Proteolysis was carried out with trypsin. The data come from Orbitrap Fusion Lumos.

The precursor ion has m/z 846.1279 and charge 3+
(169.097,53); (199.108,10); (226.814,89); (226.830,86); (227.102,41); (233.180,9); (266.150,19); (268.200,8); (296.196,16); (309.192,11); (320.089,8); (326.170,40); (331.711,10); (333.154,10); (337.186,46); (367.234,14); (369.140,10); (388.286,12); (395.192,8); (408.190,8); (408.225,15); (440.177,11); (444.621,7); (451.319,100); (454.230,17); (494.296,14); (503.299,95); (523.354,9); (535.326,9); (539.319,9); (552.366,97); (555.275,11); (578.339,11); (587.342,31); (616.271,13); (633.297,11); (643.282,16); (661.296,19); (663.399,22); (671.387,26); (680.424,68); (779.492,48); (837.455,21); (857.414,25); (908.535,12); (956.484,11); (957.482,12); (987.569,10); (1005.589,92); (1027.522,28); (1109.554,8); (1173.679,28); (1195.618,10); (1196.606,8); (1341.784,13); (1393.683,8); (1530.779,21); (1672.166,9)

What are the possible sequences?
FGQGEAAPVVAPAPAPAPEVQTK[+304.2071], 0.99

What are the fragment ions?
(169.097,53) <int(AP)>; (199.108,10) <int(PE-CO)>; (226.814,89) <unknown>; (226.830,86) <unknown>; (227.102,41) <int(PE)>; (233.180,9) <unknown>; (266.150,19) <int(PAP)>; (268.200,8) <unknown>; (296.196,16) <int(PVV)>; (309.192,11) <unknown>; (320.089,8) <unknown>; (326.170,40) <int(PEV)>; (331.711,10) <y3-H2O++>; (333.154,10) <b3>; (337.186,46) <int(APAP)>; (367.234,14) <int(APVV)>; (369.140,10) <unknown>; (388.286,12) <unknown>; (395.192,8) <int(PAPE)>; (408.190,8) <unknown>; (408.225,15) <unknown>; (440.177,11) <unknown>; (444.621,7) <unknown>; (451.319,100) <y1>; (454.230,17) <int(PEVQ)>; (494.296,14) <y6-H2O++>; (503.299,95) <y6++>; (523.354,9) <unknown>; (535.326,9) <int(PVVAPA)>; (539.319,9) <unknown>; (552.366,97) <y2>; (555.275,11) <int(PEVQT)>; (578.339,11) <y8-H2O++>; (587.342,31) <y8++>; (616.271,13) <unknown>; (633.297,11) <a7>; (643.282,16) <b7-H2O>; (661.296,19) <b7>; (663.399,22) <y3-NH3>; (671.387,26) <y10++>; (680.424,68) <y3>; (779.492,48) <y4>; (837.455,21) <unknown>; (857.414,25) <b9>; (908.535,12) <y5>; (956.484,11) <b10>; (957.482,12) <b10 M+1>; (987.569,10) <y6-H2O>; (1005.589,92) <y6>; (1027.522,28) <b11>; (1109.554,8) <unknown>; (1173.679,28) <y8>; (1195.618,10) <b13>; (1196.606,8) <unknown>; (1341.784,13) <unknown>; (1393.683,8) <unknown>; (1530.779,21) <unknown>; (1672.166,9) <unknown>

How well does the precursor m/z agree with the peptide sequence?
Using the theoretical m/z of 846.1292, one obtains an error of -1.5 ppm.

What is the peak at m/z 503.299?
m/z: 503.299 | Ion: y6++ | Description: the last 6 residues (PEVQTK), charge 2+